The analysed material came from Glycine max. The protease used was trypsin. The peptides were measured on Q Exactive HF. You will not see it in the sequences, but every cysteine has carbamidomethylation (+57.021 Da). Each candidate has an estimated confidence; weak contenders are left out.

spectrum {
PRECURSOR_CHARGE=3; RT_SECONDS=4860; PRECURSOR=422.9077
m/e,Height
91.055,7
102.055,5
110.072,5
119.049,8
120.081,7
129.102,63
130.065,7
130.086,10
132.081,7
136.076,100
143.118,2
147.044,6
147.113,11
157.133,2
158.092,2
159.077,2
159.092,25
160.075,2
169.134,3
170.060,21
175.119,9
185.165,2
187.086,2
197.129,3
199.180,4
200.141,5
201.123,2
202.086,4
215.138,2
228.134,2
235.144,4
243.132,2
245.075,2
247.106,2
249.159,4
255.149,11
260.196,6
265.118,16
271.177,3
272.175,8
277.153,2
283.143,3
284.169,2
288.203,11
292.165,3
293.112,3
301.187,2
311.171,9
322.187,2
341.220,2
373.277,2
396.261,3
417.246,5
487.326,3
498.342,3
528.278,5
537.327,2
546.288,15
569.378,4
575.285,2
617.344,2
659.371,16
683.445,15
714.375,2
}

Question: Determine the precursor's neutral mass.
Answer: 1265.701 Da, which is the difference m/z − 1.00728 multiplied by 3.

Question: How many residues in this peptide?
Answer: Number of residues: 10.

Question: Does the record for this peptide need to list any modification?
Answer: No, nothing to report.

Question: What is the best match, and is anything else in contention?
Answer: YEYKPVNLLK (prob. 99%)

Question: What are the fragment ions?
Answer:
- 147.113: y1
- 260.196: y2
- 373.277: y3
- 487.326: y4
- 683.445: y6
- 293.112: b2
- 129.102: y1-H2O
- 130.086: y1-NH3
- 265.118: a2
- 311.171: internal PVN
- 341.220: internal NLL
- 102.055: imm E
- 136.076: imm Y

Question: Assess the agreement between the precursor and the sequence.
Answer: Calc. m/z 422.9079, error -0.6 ppm.

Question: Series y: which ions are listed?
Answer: y1, y2, y3, y4 and y6.